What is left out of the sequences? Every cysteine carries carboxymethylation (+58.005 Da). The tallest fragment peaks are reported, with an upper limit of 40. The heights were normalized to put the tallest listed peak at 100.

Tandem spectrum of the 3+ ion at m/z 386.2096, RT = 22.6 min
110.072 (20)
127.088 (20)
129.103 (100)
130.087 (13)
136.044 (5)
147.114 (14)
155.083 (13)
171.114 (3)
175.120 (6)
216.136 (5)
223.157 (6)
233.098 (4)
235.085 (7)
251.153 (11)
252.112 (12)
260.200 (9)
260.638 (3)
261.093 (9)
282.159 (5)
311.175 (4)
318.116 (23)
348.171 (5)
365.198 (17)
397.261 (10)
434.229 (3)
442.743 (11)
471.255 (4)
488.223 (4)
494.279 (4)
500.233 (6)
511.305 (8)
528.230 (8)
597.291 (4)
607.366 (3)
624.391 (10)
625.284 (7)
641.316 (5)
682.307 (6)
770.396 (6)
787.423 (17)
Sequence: SKGPM[Dioxidation]LNHLK, probability 90%
PTMs: dioxidation on M5
Molecular formula: C49H85N15O15S
Calculated monoisotopic mass: 1155.6070 Da
Bond coverage: 8 of 9
Stretches of unproven order: S1-K2
Peak labels:
110.072 (20) imm(H)
127.088 (20) ?
129.103 (100) y1-H2O
130.087 (13) y1-NH3
136.044 (5) ?
147.114 (14) y1
155.083 (13) ?
171.114 (3) ?
175.120 (6) ?
216.136 (5) b2
223.157 (6) ?
233.098 (4) ?
235.085 (7) ?
251.153 (11) ?
252.112 (12) ?
260.200 (9) y2
260.638 (3) ?
261.093 (9) ?
282.159 (5) ?
311.175 (4) ?
318.116 (23) int GPM[Dioxidation]
348.171 (5) ?
365.198 (17) int LNH
397.261 (10) y3
434.229 (3) y7-NH3 2+
442.743 (11) y7 2+
471.255 (4) y8 2+
488.223 (4) int PM[Dioxidation]LN
494.279 (4) y4-NH3
500.233 (6) ?
511.305 (8) y4
528.230 (8) int M[Dioxidation]LNH
597.291 (4) ?
607.366 (3) y5-NH3
624.391 (10) y5
625.284 (7) int PM[Dioxidation]LNH
641.316 (5) ?
682.307 (6) ?
770.396 (6) y6-NH3
787.423 (17) y6

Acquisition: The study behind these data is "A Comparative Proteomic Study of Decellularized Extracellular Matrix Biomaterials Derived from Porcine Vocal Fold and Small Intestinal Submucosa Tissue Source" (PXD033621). Species of origin: Sus scrofa. Sample conditions: material: small intestinal submucosa; treatment: decellularized (commercial). Peptides were generated by digestion with trypsin. The instrument in this experiment was Orbitrap Fusion.